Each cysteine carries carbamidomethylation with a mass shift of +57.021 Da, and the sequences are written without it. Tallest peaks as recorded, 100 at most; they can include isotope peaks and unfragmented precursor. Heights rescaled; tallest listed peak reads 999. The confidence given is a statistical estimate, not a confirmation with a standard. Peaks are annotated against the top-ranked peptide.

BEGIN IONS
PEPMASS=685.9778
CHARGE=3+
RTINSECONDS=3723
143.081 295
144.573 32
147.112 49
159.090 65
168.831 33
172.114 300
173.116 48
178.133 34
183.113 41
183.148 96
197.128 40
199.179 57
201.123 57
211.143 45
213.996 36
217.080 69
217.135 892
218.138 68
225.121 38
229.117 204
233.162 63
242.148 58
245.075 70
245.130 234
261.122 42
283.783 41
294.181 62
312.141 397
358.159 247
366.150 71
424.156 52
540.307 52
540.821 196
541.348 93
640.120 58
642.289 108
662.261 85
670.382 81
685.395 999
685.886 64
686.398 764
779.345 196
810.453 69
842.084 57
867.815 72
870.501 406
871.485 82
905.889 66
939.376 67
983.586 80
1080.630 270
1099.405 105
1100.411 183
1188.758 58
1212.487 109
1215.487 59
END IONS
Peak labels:
| m/z | ion |
|---|---|
| 147.112 | y1 |
| 294.181 | y2 |
| 642.289 | y5 |
| 779.345 | y6 |
| 939.376 | y7 |
| 1099.405 | y8 |
| 1212.487 | y9 |
| 905.889 | y14(2+) |
| 245.130 | b2 |
| 662.261 | y10-17(2+) |
| 217.135 | a2 |
| 358.159 | internal LDE |
| 218.138 | a2 isotope |
| 1100.411 | y8 isotope |
Shortlist:
1. MILDELQICCHSTCFK at M+1 [0.90]
Modified residues: only the fixed ones; Elemental formula: C86H139N23O27S4; Intensity explained: 30%; Bonds covered: 8 of 15; Protein: Sciellin (SCEL, O95171); Species: Homo sapiens; Neutral mass: 2054.912 Da (M+1 peak); Stretches of unproven order: M1-I2, L3-Q7, S12-C14

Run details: The sample was sourced from Homo sapiens. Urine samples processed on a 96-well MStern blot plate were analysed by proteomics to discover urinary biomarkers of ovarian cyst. Sample details: material: urine; method: MStern blot, Q Exactive, 75 min gradient, DDA. The proteins were cleaved with trypsin. Fragmentation mode: HCD.